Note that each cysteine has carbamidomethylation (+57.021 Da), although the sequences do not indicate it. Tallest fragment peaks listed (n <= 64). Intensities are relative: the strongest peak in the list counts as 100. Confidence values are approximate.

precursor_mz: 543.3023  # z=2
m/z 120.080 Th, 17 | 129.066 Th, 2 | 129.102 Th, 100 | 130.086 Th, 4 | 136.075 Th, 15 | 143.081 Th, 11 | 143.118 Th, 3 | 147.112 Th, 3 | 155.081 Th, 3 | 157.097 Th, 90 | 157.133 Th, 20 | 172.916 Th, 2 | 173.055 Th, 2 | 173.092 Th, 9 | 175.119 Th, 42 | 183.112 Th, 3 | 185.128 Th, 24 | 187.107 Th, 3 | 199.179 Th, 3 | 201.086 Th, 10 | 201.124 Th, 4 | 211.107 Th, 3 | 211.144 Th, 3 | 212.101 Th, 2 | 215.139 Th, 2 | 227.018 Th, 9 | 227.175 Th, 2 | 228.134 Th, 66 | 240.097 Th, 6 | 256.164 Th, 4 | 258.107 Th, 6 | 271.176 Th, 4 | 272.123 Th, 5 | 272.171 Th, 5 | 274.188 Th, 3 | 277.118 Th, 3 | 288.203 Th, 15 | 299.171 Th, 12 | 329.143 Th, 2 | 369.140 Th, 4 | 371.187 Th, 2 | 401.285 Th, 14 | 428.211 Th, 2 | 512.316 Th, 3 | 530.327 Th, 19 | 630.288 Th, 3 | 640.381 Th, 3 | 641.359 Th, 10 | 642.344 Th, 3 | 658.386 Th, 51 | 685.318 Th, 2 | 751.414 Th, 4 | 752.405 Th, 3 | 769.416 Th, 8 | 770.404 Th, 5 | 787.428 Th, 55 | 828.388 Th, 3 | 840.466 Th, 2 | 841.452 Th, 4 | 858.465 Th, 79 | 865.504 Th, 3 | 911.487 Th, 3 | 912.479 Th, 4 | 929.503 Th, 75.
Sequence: (carb)-LAAEQELIR
Probability: 85%
Other possibilities: none of these (15%)
Modifications: carbamylation on the N-terminus; Chemical formula: C46H80N14O16; Precursor mass error: +2.2 ppm; Matched intensity: 81%; Cleavages seen: 8 of 8; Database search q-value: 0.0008; Protein's organism: Homo sapiens
Fragment annotation:
m/z 120.080 Th, 17 none | 129.066 Th, 2 none | 129.102 Th, 100 a1 | 130.086 Th, 4 none | 136.075 Th, 15 none | 143.081 Th, 11 internal AA | 143.118 Th, 3 none | 147.112 Th, 3 none | 155.081 Th, 3 none | 157.097 Th, 90 b1 | 157.133 Th, 20 none | 172.916 Th, 2 none | 173.055 Th, 2 none | 173.092 Th, 9 internal AE-CO | 175.119 Th, 42 y1 | 183.112 Th, 3 none | 185.128 Th, 24 none | 187.107 Th, 3 none | 199.179 Th, 3 internal LI-CO | 201.086 Th, 10 internal AE | 201.124 Th, 4 none | 211.107 Th, 3 none | 211.144 Th, 3 none | 212.101 Th, 2 none | 215.139 Th, 2 none | 227.018 Th, 9 none | 227.175 Th, 2 internal LI | 228.134 Th, 66 b2 | 240.097 Th, 6 internal EQ-H2O | 256.164 Th, 4 none | 258.107 Th, 6 internal EQ | 271.176 Th, 4 a3 | 272.123 Th, 5 internal AAE | 272.171 Th, 5 none | 274.188 Th, 3 none | 277.118 Th, 3 none | 288.203 Th, 15 y2 | 299.171 Th, 12 b3 | 329.143 Th, 2 internal AEQ | 369.140 Th, 4 none | 371.187 Th, 2 none | 401.285 Th, 14 y3 | 428.211 Th, 2 b4 | 512.316 Th, 3 y4-H2O | 530.327 Th, 19 y4 | 630.288 Th, 3 none | 640.381 Th, 3 y5-H2O | 641.359 Th, 10 y5-NH3 | 642.344 Th, 3 none | 658.386 Th, 51 y5 | 685.318 Th, 2 b6 | 751.414 Th, 4 none | 752.405 Th, 3 none | 769.416 Th, 8 y6-H2O | 770.404 Th, 5 y6-NH3 | 787.428 Th, 55 y6 | 828.388 Th, 3 none | 840.466 Th, 2 none | 841.452 Th, 4 none | 858.465 Th, 79 y7 | 865.504 Th, 3 none | 911.487 Th, 3 b8 | 912.479 Th, 4 y8-NH3 | 929.503 Th, 75 y8.

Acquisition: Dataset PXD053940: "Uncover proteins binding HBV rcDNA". The analysed material came from Homo sapiens. Recorded for this sample: strain: HepG2-NTCP-K7; material: cell extract; time: 5 min; extract: streptavidin bead pull-down, urea elution. The sample was digested using trypsin. Run on Orbitrap Exploris 480, fragmented with HCD.